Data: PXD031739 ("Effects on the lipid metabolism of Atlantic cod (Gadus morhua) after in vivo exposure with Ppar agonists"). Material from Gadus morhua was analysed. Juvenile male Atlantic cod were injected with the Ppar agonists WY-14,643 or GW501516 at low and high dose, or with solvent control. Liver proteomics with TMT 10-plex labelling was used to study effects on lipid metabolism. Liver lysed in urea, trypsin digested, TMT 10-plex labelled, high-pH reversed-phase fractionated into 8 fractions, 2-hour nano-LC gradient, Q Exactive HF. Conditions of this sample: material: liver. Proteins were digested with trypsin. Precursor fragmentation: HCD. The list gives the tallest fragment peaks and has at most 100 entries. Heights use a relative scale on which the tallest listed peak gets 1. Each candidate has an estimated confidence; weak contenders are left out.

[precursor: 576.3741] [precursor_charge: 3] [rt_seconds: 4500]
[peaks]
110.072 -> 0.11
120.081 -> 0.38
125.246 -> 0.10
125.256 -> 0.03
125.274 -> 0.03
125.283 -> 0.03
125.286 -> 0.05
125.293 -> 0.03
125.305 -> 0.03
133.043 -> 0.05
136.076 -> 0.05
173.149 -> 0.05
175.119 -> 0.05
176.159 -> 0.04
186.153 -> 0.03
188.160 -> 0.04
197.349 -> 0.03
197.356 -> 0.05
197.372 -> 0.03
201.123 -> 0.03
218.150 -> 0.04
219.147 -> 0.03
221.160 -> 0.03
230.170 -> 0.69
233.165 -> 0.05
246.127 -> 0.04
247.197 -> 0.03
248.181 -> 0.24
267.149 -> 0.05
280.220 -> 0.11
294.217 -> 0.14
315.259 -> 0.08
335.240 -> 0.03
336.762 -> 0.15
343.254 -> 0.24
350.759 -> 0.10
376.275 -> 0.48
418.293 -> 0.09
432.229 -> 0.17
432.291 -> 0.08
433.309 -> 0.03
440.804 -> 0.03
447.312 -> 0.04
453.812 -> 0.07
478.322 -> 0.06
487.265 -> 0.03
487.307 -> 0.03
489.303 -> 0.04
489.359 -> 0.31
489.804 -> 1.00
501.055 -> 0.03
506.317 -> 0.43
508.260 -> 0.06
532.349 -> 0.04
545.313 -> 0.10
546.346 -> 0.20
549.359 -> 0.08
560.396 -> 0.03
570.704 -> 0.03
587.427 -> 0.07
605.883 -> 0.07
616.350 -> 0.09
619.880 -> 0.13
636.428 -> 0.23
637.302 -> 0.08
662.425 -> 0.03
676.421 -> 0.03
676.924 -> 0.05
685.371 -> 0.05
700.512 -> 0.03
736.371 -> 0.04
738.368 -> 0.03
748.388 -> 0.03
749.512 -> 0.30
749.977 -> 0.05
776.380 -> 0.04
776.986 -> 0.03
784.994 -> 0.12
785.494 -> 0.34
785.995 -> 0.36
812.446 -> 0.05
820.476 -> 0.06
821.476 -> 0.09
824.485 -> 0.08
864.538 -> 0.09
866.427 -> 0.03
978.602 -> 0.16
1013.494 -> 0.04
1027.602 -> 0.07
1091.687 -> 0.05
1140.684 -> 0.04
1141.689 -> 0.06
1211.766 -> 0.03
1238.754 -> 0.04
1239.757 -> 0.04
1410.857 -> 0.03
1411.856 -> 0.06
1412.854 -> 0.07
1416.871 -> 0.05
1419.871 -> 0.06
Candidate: [+229.1629]-K[+229.1629]LYDLFLK[+229.1629]
Estimated confidence: near certain
PTMs: a TMT 6/10/11-plex tag on the N-terminus, a TMT 6/10/11-plex tag on K1 and a TMT 6/10/11-plex tag on K8
Monoisotopic mass: 1726.1002 Da
Intensity explained: 48%
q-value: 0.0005
Protein match: Succinate--CoA ligase [GDP-forming] subunit beta, mitochondrial (SUCLG2, A0A8C5FT62)
Residues: 261-268
Organism: Gadus morhua
Observed mass: 1726.100 Da
Annotation: 120.081 is F immonium; 136.076 is Y immonium; 230.170 is whole tag; 294.217 is b_1++; 350.759 is b_2++; 376.275 is y_1; 432.291 is b_3++; 489.359 is y_2; 489.804 is b_4++; 546.346 is b_5++; 587.427 is b_1; 619.880 is b_6++; 636.428 is y_3; 676.421 is b_7++; 676.924 is b_7++ isotope; 700.512 is b_2; 749.512 is y_4; 864.538 is y_5; 978.602 is b_4; 1027.602 is y_6; 1091.687 is b_5; 1140.684 is y_7; 1141.689 is y_7 isotope; 1238.754 is b_6; 1239.757 is b_6 isotope